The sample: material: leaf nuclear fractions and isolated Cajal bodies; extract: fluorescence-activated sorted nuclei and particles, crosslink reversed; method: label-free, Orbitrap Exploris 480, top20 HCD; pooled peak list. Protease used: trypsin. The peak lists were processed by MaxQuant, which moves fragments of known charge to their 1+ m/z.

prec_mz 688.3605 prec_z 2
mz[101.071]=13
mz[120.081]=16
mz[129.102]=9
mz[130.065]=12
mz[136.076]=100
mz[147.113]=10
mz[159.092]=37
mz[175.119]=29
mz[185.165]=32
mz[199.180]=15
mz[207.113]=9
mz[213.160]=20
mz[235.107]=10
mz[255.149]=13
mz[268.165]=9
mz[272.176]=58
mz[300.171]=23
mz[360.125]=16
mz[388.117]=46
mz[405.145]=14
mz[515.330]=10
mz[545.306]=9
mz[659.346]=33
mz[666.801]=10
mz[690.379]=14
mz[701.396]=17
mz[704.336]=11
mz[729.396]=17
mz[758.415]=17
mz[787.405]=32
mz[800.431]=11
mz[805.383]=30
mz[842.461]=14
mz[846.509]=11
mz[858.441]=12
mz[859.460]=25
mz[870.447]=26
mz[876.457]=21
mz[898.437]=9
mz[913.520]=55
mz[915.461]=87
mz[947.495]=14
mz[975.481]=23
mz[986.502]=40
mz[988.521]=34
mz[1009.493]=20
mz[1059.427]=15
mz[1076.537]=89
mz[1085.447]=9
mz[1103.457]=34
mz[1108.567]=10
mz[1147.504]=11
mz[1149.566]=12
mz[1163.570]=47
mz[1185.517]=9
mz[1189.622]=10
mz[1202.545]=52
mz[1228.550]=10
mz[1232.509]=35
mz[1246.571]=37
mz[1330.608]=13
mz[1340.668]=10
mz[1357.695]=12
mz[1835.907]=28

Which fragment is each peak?
175.119 (y1 +R); 690.379 (y6); 876.457 (y7 +W); 947.495 (y8 +A); 1076.537 (y9 +E); 1163.570 (y10 +S); 213.160 (b2 +LV); 787.405 (b7); 858.441 (y7-H2O); 185.165 (a2); 159.092 (imm(W))

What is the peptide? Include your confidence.
#1 LVSEAWTVLSDR (good, 90%)

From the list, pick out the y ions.
y1, y6, y7, y8, y9 and y10.

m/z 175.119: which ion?
It is y1 at m/z 175.119: the last residue (R), charge 1+.

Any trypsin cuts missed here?
It has none.